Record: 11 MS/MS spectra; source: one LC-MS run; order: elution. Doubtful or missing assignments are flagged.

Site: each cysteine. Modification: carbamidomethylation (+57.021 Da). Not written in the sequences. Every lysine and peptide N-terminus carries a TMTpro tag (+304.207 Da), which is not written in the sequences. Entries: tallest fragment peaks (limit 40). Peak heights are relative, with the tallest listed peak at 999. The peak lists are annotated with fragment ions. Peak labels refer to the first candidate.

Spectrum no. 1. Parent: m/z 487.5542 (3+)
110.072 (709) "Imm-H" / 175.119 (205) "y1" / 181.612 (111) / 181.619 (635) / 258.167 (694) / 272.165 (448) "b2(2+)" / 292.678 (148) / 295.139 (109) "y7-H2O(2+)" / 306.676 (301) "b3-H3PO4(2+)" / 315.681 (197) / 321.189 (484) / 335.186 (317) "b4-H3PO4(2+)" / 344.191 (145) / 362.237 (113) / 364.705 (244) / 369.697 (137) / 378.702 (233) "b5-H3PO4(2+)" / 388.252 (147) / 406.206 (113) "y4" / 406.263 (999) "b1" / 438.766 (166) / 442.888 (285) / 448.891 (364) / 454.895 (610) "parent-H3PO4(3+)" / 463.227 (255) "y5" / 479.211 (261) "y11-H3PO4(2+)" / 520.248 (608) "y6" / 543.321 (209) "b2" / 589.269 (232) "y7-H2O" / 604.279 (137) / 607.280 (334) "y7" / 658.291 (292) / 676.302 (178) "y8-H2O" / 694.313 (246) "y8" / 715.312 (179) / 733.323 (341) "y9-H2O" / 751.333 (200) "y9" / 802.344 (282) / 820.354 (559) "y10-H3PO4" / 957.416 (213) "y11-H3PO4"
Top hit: THS[+79.9663]GSSGGSGSR, medium; THSGS[+79.9663]SGGSGSR, very low

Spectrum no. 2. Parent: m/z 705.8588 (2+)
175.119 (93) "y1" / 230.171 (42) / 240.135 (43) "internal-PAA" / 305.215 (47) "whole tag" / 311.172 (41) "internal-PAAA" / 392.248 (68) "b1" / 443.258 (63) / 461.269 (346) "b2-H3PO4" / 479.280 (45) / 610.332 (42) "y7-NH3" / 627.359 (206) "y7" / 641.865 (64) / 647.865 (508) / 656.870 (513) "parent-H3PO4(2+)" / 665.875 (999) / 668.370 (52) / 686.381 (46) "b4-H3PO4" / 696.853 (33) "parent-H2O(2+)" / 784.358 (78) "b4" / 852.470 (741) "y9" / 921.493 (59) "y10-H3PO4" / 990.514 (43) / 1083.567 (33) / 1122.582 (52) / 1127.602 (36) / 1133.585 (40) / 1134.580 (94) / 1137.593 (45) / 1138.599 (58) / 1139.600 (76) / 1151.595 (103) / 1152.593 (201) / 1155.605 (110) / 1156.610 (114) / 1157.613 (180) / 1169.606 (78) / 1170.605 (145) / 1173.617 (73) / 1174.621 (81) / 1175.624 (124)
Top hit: SS[+79.9663]PQPAAAAAR, fairly high

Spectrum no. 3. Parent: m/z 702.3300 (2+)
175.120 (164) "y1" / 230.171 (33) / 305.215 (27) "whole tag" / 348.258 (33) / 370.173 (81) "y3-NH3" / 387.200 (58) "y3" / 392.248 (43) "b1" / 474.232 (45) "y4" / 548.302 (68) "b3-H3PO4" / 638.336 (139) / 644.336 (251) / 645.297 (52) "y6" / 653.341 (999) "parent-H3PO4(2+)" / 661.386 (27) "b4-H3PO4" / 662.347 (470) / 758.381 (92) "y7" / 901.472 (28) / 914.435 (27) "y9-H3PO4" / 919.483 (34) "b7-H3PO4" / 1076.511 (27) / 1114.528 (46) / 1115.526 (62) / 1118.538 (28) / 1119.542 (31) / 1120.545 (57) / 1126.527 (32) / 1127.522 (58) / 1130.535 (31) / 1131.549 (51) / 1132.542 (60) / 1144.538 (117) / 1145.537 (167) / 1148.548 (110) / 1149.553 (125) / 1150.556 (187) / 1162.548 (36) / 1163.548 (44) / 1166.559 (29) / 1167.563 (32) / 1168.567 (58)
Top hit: SSS[+79.9663]LGNSPDR, medium; SS[+79.9663]SLGNSPDR, very low

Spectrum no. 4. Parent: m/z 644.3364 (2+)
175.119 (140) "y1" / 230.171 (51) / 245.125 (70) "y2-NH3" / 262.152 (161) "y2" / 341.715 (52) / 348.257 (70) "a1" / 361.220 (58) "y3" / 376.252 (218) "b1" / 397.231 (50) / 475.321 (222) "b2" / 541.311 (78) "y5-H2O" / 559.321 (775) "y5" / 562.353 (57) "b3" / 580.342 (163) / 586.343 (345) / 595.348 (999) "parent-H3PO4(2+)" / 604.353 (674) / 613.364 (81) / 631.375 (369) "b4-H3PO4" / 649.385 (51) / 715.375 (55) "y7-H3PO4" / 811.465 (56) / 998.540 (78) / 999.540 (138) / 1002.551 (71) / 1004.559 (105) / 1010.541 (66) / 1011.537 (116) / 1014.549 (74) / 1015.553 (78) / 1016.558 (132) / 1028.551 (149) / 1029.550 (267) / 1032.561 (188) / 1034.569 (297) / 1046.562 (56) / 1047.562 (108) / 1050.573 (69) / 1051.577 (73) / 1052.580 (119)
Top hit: AVSS[+79.9663]PTVSR, high

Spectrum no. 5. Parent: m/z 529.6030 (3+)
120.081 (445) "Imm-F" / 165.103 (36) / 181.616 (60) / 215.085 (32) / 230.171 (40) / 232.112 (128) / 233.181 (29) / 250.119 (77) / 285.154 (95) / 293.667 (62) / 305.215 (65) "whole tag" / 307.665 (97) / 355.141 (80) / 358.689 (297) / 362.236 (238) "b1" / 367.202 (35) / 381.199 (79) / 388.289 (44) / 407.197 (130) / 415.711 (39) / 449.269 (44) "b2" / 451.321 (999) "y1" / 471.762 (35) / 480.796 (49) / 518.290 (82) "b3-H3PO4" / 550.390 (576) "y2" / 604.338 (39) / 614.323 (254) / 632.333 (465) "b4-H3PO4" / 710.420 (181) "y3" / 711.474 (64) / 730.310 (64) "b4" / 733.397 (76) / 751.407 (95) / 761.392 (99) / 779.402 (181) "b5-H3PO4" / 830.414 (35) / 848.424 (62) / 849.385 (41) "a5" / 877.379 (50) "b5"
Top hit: GSS[+79.9663]NFCVK, high

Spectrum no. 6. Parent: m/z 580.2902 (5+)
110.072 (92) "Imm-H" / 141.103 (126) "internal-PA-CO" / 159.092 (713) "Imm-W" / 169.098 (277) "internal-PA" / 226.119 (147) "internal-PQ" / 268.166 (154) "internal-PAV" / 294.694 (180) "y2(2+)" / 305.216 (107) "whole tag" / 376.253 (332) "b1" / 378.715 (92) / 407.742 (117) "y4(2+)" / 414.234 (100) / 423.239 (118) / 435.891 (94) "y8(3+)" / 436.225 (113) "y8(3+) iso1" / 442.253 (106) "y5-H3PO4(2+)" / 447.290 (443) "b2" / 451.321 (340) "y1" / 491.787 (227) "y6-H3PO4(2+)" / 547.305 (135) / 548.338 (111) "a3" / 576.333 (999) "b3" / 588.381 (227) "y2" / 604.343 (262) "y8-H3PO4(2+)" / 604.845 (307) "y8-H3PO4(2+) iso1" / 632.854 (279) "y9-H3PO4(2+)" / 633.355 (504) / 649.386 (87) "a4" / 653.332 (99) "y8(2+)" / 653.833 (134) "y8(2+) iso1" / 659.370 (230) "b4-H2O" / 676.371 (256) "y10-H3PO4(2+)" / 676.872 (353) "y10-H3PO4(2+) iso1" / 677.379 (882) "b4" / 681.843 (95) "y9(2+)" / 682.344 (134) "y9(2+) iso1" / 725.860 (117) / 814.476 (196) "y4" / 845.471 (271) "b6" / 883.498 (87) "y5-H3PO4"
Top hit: AAETPAVASCWSGPQVS[+79.9663]PEHK, high

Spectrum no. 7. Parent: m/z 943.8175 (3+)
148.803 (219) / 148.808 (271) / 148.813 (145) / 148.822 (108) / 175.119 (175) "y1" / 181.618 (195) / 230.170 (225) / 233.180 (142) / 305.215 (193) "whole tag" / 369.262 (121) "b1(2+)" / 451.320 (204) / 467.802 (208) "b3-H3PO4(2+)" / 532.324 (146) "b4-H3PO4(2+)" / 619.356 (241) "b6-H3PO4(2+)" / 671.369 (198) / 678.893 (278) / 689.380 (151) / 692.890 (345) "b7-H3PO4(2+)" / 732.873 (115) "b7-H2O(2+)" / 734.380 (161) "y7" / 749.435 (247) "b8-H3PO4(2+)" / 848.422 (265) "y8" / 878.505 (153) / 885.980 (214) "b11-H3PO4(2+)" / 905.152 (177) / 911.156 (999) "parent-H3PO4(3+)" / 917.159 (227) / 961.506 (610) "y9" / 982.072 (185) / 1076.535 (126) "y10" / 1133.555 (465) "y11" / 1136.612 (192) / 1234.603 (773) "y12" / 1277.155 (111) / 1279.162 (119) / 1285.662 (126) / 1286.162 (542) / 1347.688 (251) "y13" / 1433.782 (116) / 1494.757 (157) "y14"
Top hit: KQS[+79.9663]ESSFITGDINSSASLNR, fairly high

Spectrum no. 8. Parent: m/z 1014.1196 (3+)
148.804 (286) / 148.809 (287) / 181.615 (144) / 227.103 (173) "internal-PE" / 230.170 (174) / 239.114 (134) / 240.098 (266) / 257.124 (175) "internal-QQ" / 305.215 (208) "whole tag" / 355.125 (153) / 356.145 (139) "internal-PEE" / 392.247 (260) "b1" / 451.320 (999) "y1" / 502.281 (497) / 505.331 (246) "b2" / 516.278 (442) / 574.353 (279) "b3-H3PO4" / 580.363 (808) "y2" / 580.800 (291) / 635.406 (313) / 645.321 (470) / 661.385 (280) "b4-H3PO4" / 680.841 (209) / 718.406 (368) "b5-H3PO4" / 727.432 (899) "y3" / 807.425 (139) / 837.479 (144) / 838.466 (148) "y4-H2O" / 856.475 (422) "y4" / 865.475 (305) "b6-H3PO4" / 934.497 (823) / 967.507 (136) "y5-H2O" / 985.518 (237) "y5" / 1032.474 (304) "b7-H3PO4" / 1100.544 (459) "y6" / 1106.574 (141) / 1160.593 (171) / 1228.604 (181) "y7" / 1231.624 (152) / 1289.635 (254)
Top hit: SLS[+79.9663]SGFS[+79.9663]PEEAQQQDEEFEK, medium; SLSS[+79.9663]GFS[+79.9663]PEEAQQQDEEFEK, very low

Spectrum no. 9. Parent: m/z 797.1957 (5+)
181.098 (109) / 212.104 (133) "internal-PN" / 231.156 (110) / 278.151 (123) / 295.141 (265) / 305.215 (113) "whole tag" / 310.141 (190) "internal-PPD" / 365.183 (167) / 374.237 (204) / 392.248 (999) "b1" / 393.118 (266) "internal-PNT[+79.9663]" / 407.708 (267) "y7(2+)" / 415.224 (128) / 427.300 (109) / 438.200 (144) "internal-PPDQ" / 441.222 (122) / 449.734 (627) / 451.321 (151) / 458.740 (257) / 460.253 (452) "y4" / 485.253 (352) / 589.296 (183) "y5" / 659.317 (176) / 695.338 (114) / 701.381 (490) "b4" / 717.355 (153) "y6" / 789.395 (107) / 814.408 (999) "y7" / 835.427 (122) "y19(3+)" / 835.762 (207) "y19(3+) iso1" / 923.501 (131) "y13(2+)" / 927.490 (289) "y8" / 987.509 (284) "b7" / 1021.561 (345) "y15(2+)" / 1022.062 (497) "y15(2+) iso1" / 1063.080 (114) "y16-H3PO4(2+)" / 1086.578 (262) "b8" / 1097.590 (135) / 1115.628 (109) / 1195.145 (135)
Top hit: SPPDQSAVPNT[+79.9663]PPST[+79.9663]PVKLEEDLPQEPTSR, low; SPPDQSAVPNTPPS[+79.9663]T[+79.9663]PVKLEEDLPQEPTSR, very low

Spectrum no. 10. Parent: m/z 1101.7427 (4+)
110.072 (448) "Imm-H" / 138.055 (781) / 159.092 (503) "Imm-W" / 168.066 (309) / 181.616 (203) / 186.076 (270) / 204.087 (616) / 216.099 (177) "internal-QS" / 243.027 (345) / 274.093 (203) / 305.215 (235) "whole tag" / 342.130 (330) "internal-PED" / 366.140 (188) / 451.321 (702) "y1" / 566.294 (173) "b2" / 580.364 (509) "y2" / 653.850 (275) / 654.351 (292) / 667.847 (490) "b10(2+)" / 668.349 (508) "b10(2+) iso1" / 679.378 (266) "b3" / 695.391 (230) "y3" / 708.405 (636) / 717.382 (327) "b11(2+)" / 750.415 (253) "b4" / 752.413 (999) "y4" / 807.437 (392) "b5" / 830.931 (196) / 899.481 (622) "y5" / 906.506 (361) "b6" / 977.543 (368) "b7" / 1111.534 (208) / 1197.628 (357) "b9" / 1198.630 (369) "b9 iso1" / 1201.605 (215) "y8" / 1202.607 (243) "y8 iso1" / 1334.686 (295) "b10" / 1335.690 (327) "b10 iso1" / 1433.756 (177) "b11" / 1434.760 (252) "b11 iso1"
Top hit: CTIAGVAYGHVPEPEDYGCS[+79.9663]PDEWQSSQFGDEK, medium; CTIAGVAYGHVPEPEDY[+79.9663]GCSPDEWQSSQFGDEK, very low

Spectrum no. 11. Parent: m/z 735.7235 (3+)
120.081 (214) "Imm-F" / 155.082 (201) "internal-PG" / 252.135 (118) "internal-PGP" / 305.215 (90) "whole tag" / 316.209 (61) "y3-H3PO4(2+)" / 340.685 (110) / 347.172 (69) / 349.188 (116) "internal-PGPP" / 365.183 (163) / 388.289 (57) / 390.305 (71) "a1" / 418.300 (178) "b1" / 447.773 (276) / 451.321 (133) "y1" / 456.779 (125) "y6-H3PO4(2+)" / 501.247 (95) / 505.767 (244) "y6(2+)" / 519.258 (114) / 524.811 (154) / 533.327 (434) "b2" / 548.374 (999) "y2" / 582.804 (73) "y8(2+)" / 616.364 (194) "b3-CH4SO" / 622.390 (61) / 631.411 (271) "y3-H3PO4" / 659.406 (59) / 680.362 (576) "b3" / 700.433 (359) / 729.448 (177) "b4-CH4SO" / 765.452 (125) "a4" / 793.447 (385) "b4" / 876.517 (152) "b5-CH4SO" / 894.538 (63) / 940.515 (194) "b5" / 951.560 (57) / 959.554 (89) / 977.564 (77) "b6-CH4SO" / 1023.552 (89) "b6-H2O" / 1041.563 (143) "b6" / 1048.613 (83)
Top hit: IDM[+15.9949]IFTPGPPST[+79.9663]PK, high

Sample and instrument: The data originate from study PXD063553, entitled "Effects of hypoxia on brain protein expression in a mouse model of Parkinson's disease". The sample was sourced from Mus musculus. Substantia nigra lysed in urea/SDS EPPS buffer, reduced, alkylated, SP3 cleanup, Lys-C/trypsin digestion, TMTpro labelling and pooling; Fe-NTA phosphopeptide enrichment, flow-through for total proteome with basic reversed-phase fractionation; Orbitrap Fusion Lumos/Eclipse LC-MS/MS. The sample: strain: C57BL/6J; material: substantia nigra; extract: phosphopeptide enrichment (Fe-NTA); method: TMTpro multiplex, Orbitrap LC-MS/MS; mixed conditions: alpha-synuclein monomer or preformed fibril injection, normoxia (21% oxygen) or hypoxia (11% oxygen). The sample was digested using trypsin. The fragments were produced by HCD.